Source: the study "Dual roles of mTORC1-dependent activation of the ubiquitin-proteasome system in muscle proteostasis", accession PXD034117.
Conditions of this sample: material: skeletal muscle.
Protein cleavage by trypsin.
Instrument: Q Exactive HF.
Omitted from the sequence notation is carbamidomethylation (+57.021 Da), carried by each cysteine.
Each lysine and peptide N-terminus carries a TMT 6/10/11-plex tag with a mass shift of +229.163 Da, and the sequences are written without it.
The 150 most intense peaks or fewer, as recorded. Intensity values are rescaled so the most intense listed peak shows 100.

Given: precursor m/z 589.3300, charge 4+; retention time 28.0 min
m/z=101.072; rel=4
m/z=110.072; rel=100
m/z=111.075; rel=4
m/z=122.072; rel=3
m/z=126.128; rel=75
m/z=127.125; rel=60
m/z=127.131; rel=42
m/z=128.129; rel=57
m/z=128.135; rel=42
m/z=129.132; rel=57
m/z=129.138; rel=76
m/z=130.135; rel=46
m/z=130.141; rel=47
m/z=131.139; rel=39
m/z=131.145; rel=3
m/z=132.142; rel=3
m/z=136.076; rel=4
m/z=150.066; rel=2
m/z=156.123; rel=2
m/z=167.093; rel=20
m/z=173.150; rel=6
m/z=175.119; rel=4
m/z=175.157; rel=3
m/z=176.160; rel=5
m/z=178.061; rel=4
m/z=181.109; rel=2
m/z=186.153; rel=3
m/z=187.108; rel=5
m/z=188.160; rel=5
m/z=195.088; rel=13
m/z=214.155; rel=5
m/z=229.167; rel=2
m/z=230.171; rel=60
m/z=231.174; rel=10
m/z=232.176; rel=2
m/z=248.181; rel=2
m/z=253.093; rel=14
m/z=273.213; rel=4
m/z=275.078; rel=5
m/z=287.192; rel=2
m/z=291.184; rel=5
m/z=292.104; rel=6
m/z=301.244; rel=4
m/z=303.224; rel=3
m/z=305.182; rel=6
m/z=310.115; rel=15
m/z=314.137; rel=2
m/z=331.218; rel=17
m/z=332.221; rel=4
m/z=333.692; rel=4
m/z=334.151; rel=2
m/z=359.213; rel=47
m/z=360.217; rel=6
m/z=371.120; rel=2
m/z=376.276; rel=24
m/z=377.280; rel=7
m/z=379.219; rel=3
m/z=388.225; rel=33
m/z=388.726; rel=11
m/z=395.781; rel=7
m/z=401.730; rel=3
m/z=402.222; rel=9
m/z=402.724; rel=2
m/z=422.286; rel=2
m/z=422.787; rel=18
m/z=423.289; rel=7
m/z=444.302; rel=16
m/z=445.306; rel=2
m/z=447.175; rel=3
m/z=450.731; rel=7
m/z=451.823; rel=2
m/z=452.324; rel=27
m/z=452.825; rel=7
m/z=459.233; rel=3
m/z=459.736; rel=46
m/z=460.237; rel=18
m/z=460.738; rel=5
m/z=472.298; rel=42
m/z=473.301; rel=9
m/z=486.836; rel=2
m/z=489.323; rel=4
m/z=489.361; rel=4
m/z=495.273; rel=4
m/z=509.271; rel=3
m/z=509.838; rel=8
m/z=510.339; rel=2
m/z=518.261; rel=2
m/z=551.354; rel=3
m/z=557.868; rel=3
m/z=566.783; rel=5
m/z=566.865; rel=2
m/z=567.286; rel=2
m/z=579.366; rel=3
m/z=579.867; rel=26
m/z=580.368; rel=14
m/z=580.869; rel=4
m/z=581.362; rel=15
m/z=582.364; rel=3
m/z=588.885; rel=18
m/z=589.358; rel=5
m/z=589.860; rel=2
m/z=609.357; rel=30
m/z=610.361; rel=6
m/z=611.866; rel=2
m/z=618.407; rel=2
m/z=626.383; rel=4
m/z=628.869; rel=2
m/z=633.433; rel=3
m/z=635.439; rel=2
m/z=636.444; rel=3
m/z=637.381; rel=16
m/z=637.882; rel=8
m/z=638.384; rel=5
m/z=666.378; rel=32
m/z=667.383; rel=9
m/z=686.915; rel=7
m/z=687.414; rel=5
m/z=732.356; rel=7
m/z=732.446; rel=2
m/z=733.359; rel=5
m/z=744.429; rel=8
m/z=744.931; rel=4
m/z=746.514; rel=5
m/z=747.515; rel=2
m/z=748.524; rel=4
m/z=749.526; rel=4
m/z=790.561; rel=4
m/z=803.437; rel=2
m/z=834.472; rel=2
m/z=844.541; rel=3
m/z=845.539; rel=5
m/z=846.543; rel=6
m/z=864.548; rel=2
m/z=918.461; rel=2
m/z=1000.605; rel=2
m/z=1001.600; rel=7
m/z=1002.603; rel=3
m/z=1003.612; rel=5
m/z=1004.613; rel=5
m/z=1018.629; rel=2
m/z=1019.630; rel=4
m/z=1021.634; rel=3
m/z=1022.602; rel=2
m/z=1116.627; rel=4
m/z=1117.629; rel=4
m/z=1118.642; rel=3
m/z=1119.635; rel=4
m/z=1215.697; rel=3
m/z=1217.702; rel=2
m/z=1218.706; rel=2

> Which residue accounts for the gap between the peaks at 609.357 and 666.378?
The residue matching the gap of 57.021 is glycine (G), residue mass 57.021.

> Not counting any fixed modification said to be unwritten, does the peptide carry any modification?
Yes. To report: oxidation on M10.

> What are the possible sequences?
EIHGHDVDGM(+15.99)DLGKK
Match probability: 0.90

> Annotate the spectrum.
376.276 = y1, 790.561 = y3, 395.781 = y3(2+), 452.324 = y4(2+), 509.838 = y5(2+), 611.866 = y7(2+), 359.213 = b1, 472.298 = b2, 609.357 = b3, 305.182 = b3(2+), 666.378 = b4, 333.692 = b4(2+), 803.437 = b5, 402.222 = b5(2+), 918.461 = b6, 459.736 = b6(2+), 509.271 = b7(2+), 566.783 = b8(2+), 579.867 = y7-CH4SO(2+), 450.731 = b6-H2O(2+), 331.218 = a1, 444.302 = a2, 581.362 = a3, 638.384 = a4, 167.093 = int(HG-CO), 195.088 = int(HG), 253.093 = int(HD), 310.115 = int(GHD), 447.175 = int(HGHD), 110.072 = imm H, 230.171 = whole tag, 126.128 = reporter, 127.125 = reporter, 127.131 = reporter, 128.129 = reporter, 128.135 = reporter, 129.132 = reporter, 129.138 = reporter, 130.135 = reporter, 130.141 = reporter, 131.139 = reporter, 131.145 = reporter, 111.075 = imm H+i, 132.142 = reporter+i, 231.174 = whole tag+i, 232.176 = whole tag+2i, 332.221 = a1+i, 360.217 = b1+i, 377.280 = y1+i, 402.724 = b5(2+)+i, 445.306 = a2+i, 452.825 = y4(2+)+i, 460.237 = b6(2+)+i, 460.738 = b6(2+)+2i, 473.301 = b2+i, 510.339 = y5(2+)+i, 567.286 = b8(2+)+i, 580.368 = y7-CH4SO(2+)+i, 580.869 = y7-CH4SO(2+)+2i, 582.364 = a3+i, 610.361 = b3+i, 667.383 = b4+i

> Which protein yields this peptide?
Myozenin-2 (Myoz2, Q9JJW5), residues 21 to 35.